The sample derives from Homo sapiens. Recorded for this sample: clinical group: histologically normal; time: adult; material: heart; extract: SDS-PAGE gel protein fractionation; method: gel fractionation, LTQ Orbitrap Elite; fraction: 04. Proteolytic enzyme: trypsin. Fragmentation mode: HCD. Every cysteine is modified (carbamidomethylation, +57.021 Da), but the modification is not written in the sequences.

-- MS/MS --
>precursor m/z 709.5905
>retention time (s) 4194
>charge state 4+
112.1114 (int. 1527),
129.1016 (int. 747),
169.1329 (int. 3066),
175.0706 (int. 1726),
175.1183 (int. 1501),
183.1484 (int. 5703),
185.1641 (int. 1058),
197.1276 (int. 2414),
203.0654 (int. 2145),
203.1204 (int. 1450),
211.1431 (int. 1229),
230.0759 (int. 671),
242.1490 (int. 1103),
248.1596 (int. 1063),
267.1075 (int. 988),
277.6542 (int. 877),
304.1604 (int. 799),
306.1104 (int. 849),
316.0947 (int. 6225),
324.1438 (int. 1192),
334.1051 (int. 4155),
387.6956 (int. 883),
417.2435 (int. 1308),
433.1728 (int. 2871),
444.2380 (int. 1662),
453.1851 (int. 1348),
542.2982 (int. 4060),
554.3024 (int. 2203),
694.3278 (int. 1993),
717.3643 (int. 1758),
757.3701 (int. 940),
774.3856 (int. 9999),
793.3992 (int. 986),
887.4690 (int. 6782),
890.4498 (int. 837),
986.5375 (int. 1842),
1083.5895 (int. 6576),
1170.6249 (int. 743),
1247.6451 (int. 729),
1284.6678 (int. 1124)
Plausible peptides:
* DSMVIQWHEPVNN[Deamidated]GGSPVIGYHLER, fair
* DSMVIQWHEPVN[Deamidated]NGGSPVIGYHLER, speculative
The site of the modification is ambiguous.
Protein match: Titin (TTN, Q8WZ42); Location: 24364-24388; Protein's organism: Homo sapiens; Observed mass: 2834.333 Da
Matched peaks, taking the likeliest candidate:
y6: 774.3856
y7: 887.4690
y9: 1083.5895
b3-H2O: 316.0947
b3: 334.1051
y9^2: 542.2982
int(PV-CO): 169.1329
b4: 433.1728
int(PV): 197.1276
y4: 554.3024
b2: 203.0654
y8: 986.5375
y5: 717.3643
a2: 175.0706
y7^2: 444.2380
y1: 175.1183
int(WHE): 453.1851
y3: 417.2435
int(WH): 324.1438
y12: 1284.6678
int(IQ): 242.1490
int(HE): 267.1075
y14^2: 757.3701
y6^2: 387.6956
y4^2: 277.6542
a3: 306.1104
y2: 304.1604
y10: 1170.6249
int(NN[Deamidated]): 230.0759